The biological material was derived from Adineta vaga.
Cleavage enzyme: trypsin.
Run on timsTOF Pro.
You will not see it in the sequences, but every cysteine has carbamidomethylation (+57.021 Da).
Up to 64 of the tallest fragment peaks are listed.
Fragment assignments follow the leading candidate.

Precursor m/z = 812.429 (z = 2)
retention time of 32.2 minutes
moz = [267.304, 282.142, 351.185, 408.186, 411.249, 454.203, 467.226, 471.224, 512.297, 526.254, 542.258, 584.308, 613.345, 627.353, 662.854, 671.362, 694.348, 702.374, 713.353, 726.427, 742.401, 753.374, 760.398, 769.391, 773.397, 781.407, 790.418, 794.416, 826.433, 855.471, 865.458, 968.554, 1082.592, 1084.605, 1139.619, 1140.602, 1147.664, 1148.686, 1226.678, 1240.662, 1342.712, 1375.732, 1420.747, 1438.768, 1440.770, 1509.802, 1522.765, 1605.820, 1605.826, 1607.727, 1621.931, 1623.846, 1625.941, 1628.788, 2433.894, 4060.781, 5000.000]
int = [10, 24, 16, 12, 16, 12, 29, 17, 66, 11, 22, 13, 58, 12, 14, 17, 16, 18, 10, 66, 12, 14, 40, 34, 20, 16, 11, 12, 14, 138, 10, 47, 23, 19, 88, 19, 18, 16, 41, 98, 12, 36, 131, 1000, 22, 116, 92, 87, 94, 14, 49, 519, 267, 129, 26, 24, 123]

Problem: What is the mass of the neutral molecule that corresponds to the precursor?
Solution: Take the m/z, subtract 1.00728, multiply what remains by 2, and you get 1622.843 Da.

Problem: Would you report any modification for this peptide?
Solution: Nope.

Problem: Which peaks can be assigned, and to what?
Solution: 411.249 = y3 | 512.297 = y4 | 613.345 = y5 | 726.427 = y6 | 855.471 = y7 | 968.554 = y8 | 1082.592 = y9 | 1139.619 = y10 | 1240.662 = y11 | 671.362 = y12^2 | 1438.768 = y13 | 1509.802 = y14 | 542.258 = b6 | 769.391 = b8 | 662.854 = y12-NH3^2 | 1420.747 = y13-H2O | 467.226 = b5-H2O | 1623.846 = precursor | 471.224 = int PTTGN | 584.308 = int PTTGNI

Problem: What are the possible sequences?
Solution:
* NAPTTGNIELTTHVR, probability 99%

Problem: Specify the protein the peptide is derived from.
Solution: MSP domain-containing protein (EDS130_LOCUS1949, A0A813P332, Adineta ricciae), residues 4954 to 4968 (other genes whose proteins hold it: 2).

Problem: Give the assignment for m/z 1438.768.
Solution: At m/z 1438.768 the ion is y13, which denotes the last 13 residues (PTTGNIELTTHVR), charge 1+.

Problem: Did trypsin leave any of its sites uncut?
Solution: Zero.

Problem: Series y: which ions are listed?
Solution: y3, y4, y5, y6, y7, y8, y9, y10, y11, y12, y13 and y14.